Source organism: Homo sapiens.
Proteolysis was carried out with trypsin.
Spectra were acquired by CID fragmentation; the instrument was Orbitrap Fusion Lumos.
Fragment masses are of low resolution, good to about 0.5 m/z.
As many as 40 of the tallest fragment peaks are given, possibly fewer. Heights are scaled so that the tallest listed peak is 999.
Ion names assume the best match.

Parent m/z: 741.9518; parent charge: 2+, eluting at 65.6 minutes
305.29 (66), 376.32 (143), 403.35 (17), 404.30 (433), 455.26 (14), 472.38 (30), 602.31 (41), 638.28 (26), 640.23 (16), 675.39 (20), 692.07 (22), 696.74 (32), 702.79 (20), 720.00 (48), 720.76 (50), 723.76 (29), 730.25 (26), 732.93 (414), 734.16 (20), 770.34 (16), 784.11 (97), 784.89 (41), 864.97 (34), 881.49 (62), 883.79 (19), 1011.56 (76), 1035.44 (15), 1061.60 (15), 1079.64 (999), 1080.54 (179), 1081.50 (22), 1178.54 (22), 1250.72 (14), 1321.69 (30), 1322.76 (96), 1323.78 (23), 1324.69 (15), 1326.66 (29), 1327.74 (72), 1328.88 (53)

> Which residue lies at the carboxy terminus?
Arginine [R].

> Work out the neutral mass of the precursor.
The m/z less the proton mass (1.00728), all multiplied by 2, is 1481.889 Da.

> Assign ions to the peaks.
472.38 y4
784.11 y7 +ALQ
881.49 y8 +P
1079.64 y10 +PT
404.30 b1 +(tmtpro)-V
602.31 b3 +PT
1011.56 b7
455.26 y4-NH3
1061.60 y10-H2O
376.32 a1
732.93 parent-H2O²⁺
1080.54 y10 13C

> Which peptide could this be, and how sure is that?
1) (tmtpro)-VPTPALQPLSR, probability 99%

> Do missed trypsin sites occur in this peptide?
No, none.